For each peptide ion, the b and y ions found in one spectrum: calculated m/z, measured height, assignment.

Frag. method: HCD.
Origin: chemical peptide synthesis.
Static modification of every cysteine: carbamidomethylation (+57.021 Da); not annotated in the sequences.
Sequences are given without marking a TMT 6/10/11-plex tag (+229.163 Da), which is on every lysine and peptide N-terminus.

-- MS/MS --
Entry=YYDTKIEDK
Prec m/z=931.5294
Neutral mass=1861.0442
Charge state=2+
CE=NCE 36
376.276 | 1000 <y1+>
393.234 | 300 <b1+>
491.303 | 190 <y2+>
545.847 | 50 <y5++>
556.297 | 120 <b2+>
565.318 | 40 <b5++>
596.371 | 500 <y6++>
620.345 | 190 <y3+>
621.860 | 30 <b6++>
653.885 | 60 <y7++>
671.324 | 570 <b3+>
686.382 | 60 <b7++>
733.429 | 160 <y4+>
735.416 | 110 <y8++>
743.895 | 320 <b8++>
772.371 | 60 <b4+>
1090.687 | 70 <y5+>
1129.629 | 230 <b5+>
1191.735 | 330 <y6+>
1242.714 | 140 <b6+>
1306.762 | 110 <y7+>
1371.756 | 110 <b7+>
1469.825 | 120 <y8+>
1486.783 | 400 <b8+>

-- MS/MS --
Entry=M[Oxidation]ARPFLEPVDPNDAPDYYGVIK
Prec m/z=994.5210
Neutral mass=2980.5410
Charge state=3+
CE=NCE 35
376.276 | 830 <y1+>
377.206 | 20 <b1+>
489.360 | 710 <y2+>
545.799 | 150 <b7++>
588.428 | 210 <y3+>
592.332 | 40 <y8++>
594.326 | 70 <b8++>
604.344 | 30 <b3+>
643.860 | 40 <b9++>
645.450 | 1000 <y4+>
701.374 | 980 <b10++>
749.900 | 10 <b11++>
790.912 | 20 <y12++>
806.921 | 40 <b12++>
808.513 | 560 <y5+>
848.465 | 10 <b5+>
864.435 | 370 <b13++>
899.953 | 110 <b14++>
961.549 | 40 <b6+>
971.576 | 460 <y6+>
1005.993 | 70 <b16++>
1086.603 | 200 <y7+>
1090.592 | 130 <b7+>
1183.656 | 940 <y8+>
1254.693 | 260 <y9+>
1286.713 | 50 <b9+>
1303.179 | 20 <y21++>
1369.720 | 70 <y10+>
1401.740 | 260 <b10+>
1483.763 | 20 <y11+>
1580.816 | 200 <y12+>
1727.862 | 40 <b13+>

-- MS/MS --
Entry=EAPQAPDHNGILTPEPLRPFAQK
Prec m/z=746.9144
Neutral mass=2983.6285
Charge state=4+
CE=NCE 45
359.213 | 530 <b1+>
376.276 | 210 <y1+>
410.250 | 20 <y5++>
430.250 | 1000 <b2+>
488.301 | 20 <y6++>
504.334 | 100 <y2+>
527.303 | 140 <b3+>
538.272 | 100 <b8++>
544.843 | 10 <y7++>
575.371 | 110 <y3+>
593.369 | 260 <y8++>
595.294 | 120 <b9++>
623.804 | 190 <b10++>
655.361 | 720 <b4+>
680.346 | 40 <b11++>
706.417 | 180 <y10++>
722.440 | 50 <y4+>
726.398 | 590 <b5+>
756.940 | 80 <y11++>
813.482 | 90 <y12++>
819.493 | 410 <y5+>
823.451 | 20 <b6+>
870.024 | 20 <y13++>
898.535 | 50 <y14++>
938.478 | 360 <b7+>
955.557 | 20 <y15++>
1075.537 | 10 <b8+>
1185.731 | 80 <y8+>
1313.719 | 20 <y22++>
1411.826 | 110 <y10+>
1512.874 | 20 <y11+>
1625.958 | 20 <y12+>

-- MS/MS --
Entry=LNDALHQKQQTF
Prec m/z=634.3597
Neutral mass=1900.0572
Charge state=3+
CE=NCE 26
166.086 | 34 <y1+>
267.134 | 85 <y2+>
395.193 | 51 <y3+>
447.256 | 491 <b6++>
504.787 | 85 <y6++>
511.285 | 424 <b7++>
523.251 | 68 <y4+>
572.324 | 491 <b3+>
573.317 | 1000 <y7++>
643.361 | 305 <b4+>
665.377 | 322 <y9++>
689.914 | 305 <b8++>
753.943 | 102 <b9++>
756.445 | 525 <b5+>
880.509 | 254 <y5+>
893.504 | 102 <b6+>
1008.568 | 186 <y6+>
1145.626 | 34 <y7+>

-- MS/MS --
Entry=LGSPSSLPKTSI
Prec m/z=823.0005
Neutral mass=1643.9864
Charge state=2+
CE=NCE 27
343.254 | 560 <b1+>
400.276 | 170 <b2+>
487.308 | 840 <b3+>
663.413 | 430 <b9++>
671.393 | 90 <b5+>
713.937 | 420 <b10++>
757.453 | 430 <b11++>
758.425 | 460 <b6+>
774.492 | 1000 <y5+>
871.509 | 580 <b7+>
887.576 | 90 <y6+>
974.608 | 70 <y7+>
1158.693 | 550 <y9+>
1245.725 | 90 <y10+>
1302.747 | 300 <y11+>

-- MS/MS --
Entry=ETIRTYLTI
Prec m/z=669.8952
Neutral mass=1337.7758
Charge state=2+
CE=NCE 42
132.102 | 323 <y1+>
233.150 | 839 <y2+>
359.213 | 774 <b1+>
365.226 | 709 <b4++>
415.750 | 323 <b5++>
460.260 | 1000 <b2+>
497.282 | 452 <b6++>
553.824 | 339 <b7++>
573.345 | 839 <b3+>
604.348 | 387 <b8++>
729.446 | 48 <b4+>
766.446 | 161 <y6+>
879.530 | 129 <y7+>
980.578 | 355 <y8+>
993.557 | 81 <b6+>
1106.641 | 48 <b7+>

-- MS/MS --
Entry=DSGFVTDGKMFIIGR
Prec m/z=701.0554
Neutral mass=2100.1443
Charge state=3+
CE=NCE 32
175.119 | 100 <y1+>
232.140 | 30 <y2+>
345.197 | 80 <b1+>
432.229 | 20 <b2+>
458.309 | 20 <y4+>
489.251 | 20 <b3+>
575.852 | 1000 <y8++>
605.377 | 20 <y5+>
633.366 | 30 <y9++>
636.319 | 50 <b4+>
683.374 | 60 <b9++>
683.889 | 70 <y10++>
733.424 | 20 <y11++>
735.387 | 40 <b5+>
736.417 | 20 <y6+>
748.895 | 50 <b10++>
822.429 | 60 <b11++>
835.469 | 20 <y13++>
878.971 | 100 <b12++>
935.513 | 20 <b13++>
951.462 | 140 <b7+>
964.024 | 40 <b14++>

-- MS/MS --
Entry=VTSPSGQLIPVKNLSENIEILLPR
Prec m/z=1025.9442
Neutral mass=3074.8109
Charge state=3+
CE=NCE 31
175.119 | 17 <y1+>
272.172 | 155 <y2+>
329.239 | 259 <b1+>
385.256 | 69 <y3+>
430.286 | 121 <b2+>
498.340 | 52 <y4+>
517.318 | 259 <b3+>
611.424 | 138 <y5+>
701.403 | 52 <b5+>
740.466 | 34 <y6+>
758.425 | 34 <b6+>
833.519 | 190 <b12++>
853.551 | 17 <y7+>
884.530 | 103 <y13++>
886.483 | 224 <b7+>
890.540 | 121 <b13++>
947.082 | 138 <b14++>
967.594 | 69 <y8+>
982.591 | 1000 <y15++>
990.598 | 69 <b15++>
999.567 | 293 <b8+>
1039.133 | 121 <y16++>
1055.120 | 86 <b16++>
1095.675 | 52 <y17++>
1096.636 | 34 <y9+>
1112.651 | 483 <b9+>
1168.683 | 69 <b18++>
1183.668 | 121 <y10+>
1188.215 | 34 <y19++>
1231.731 | 17 <y20++>
1233.204 | 207 <b19++>
1280.257 | 293 <y21++>
1289.746 | 103 <b20++>
1296.752 | 52 <y11+>
1308.772 | 34 <b11+>
1323.773 | 121 <y22++>
1346.288 | 121 <b21++>
1374.297 | 276 <y23++>
1402.831 | 86 <b22++>
1410.795 | 86 <y12+>
1451.357 | 34 <b23++>
1768.053 | 34 <y13+>
1964.174 | 121 <y15+>

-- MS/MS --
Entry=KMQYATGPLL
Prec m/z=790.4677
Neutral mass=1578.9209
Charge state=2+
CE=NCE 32
132.102 | 20 <y1+>
245.186 | 80 <y2+>
342.239 | 230 <y3+>
399.260 | 80 <y4+>
500.308 | 40 <y5+>
540.817 | 400 <b5++>
587.428 | 190 <b1+>
591.341 | 500 <b6++>
619.852 | 1000 <b7++>
668.378 | 190 <b8++>
718.469 | 80 <b2+>
724.920 | 300 <b9++>
734.408 | 90 <y7+>
846.527 | 160 <b3+>
1009.591 | 160 <b4+>
1080.628 | 190 <b5+>
1181.675 | 130 <b6+>
1238.697 | 150 <b7+>

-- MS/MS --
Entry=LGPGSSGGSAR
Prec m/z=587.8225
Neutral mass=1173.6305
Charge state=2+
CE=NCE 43
175.119 | 1000 <y1+>
246.156 | 140 <y2+>
333.188 | 40 <y3+>
343.254 | 770 <b1+>
388.188 | 20 <y9++>
390.210 | 70 <y4+>
400.276 | 600 <b2+>
447.231 | 180 <y5+>
497.328 | 30 <b3+>
534.263 | 140 <y6+>
554.350 | 240 <b4+>
621.295 | 110 <y7+>
641.382 | 220 <b5+>
678.317 | 140 <y8+>
728.414 | 120 <b6+>
775.369 | 390 <y9+>
785.435 | 120 <b7+>
832.391 | 930 <y10+>
842.457 | 220 <b8+>
929.489 | 170 <b9+>

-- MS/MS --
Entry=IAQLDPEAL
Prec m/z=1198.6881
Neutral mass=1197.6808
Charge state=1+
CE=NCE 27
343.254 | 70 <b1+>
414.291 | 50 <b2+>
429.234 | 40 <y4+>
542.350 | 130 <b3+>
655.434 | 130 <b4+>
770.461 | 1000 <b5+>
856.441 | 10 <y8+>
996.556 | 80 <b7+>
1067.593 | 100 <b8+>